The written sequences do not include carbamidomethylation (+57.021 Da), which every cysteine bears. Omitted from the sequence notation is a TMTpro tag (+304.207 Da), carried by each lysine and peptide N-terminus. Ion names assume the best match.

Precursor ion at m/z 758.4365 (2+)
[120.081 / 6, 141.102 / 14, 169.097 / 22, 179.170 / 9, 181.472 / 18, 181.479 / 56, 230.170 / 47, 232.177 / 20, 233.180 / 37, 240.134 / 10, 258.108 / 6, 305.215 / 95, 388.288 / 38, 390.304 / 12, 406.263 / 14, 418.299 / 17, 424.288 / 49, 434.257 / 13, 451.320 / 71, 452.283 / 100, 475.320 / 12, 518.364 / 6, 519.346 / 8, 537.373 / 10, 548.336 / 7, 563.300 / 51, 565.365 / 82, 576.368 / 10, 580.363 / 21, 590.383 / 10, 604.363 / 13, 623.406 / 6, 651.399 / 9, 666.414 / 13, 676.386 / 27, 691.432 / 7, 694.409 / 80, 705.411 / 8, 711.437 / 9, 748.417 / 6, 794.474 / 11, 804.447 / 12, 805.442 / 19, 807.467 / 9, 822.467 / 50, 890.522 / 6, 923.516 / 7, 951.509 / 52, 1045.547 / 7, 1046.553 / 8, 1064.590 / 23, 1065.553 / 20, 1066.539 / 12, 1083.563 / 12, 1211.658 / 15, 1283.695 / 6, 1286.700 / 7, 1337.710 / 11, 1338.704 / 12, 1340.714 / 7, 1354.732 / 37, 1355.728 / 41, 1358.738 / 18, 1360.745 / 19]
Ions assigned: Imm-F at 120.081, internal-QE at 258.108, whole tag at 305.215, a1 at 424.288, y1 at 451.320, b1 at 452.283, a2 at 537.373, b2 at 565.365, y2 at 580.363, a3 at 666.414, b3 at 694.409, y4-H2O at 804.447, y4-NH3 at 805.442, y4 at 822.467, y5 at 951.509, y6 at 1064.590, b6 at 1065.553
Sequence: FIENQEK (confidence 85%)
Modified residues: only the fixed ones; Molecular formula: C56[13C]14H112N12[15N]4O20; Calculated mass: 1514.8590 Da; Precursor error: -0.4 ppm; Bonds covered: 5 of 6; Residues the ladder does not order: N4-Q5

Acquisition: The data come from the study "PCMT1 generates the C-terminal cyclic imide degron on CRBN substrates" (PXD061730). The study covers Homo sapiens and Mus musculus. Urea lysis, reduction and alkylation, methanol-chloroform precipitation, Lys-C/trypsin digestion, TMTpro 16-plex labelling, high-pH reverse-phase fractionation into 20 pooled fractions, LC-MS/MS on an Orbitrap Eclipse. Experimental condition: run type: fraction series; material: hippocampus; tmt channels: wild type and Crbn knockout mice (4 each); fraction: 7. Digestion protease: trypsin. Run on Orbitrap Eclipse, fragmented with HCD.